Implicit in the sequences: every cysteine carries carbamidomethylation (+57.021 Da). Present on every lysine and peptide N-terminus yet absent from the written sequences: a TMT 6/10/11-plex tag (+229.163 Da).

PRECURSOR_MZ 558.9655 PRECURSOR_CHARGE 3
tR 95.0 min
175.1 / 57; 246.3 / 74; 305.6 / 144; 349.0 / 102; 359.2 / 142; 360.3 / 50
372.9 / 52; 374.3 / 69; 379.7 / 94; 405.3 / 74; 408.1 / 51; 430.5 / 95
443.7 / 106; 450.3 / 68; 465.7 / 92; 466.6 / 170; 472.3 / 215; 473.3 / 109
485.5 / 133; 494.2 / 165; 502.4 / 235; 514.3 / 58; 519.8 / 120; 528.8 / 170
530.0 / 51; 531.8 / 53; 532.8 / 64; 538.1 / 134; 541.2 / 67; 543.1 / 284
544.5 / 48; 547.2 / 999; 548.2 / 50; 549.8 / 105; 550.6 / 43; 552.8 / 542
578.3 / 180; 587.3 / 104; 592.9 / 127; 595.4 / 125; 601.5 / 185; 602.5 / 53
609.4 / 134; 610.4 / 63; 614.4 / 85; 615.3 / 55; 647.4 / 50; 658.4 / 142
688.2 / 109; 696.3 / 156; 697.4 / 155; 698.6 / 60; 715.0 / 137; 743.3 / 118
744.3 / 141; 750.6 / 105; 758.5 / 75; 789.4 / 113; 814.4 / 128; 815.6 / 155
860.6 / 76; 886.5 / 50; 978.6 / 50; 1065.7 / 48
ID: FFAYQTSVQQAR
Reliability: firm, 99%
Modifications: only the fixed ones | Formula: C74[13C]4H116N19[15N]O21 | Matched intensity: 27% | Bonds covered: 9 of 11 | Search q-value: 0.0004 | Protein match: PARP catalytic domain-containing protein (PAPYR_2621, A0ABQ8UPR1) | Position in protein: 545-556 | Organism: Paratrimastix pyriformis
What each peak is:
175.1,y1
246.3,y2
374.3,y3
502.4,y4
601.5,y5
789.4,y7
541.2,y9^2
595.4,b3
758.5,b4
886.5,b5
494.2,b6^2
538.1,b7^2
587.3,b8^2
450.3,y8-H2O^2
531.8,y9-H2O^2
552.8,prec-H2O^3
602.5,y5 isotope

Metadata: Taxon: Paratrimastix pyriformis. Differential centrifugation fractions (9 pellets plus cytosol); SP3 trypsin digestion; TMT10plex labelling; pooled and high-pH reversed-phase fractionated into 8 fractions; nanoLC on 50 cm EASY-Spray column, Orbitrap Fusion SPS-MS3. Sample details: material: cells; tmt channels: differential centrifugation subcellular fractions (LOPIT). Enzymatic digestion was performed using trypsin. How were the spectra acquired? On Orbitrap Fusion, using CID. Fragments were measured at unit resolution, so match them within 0.5 m/z.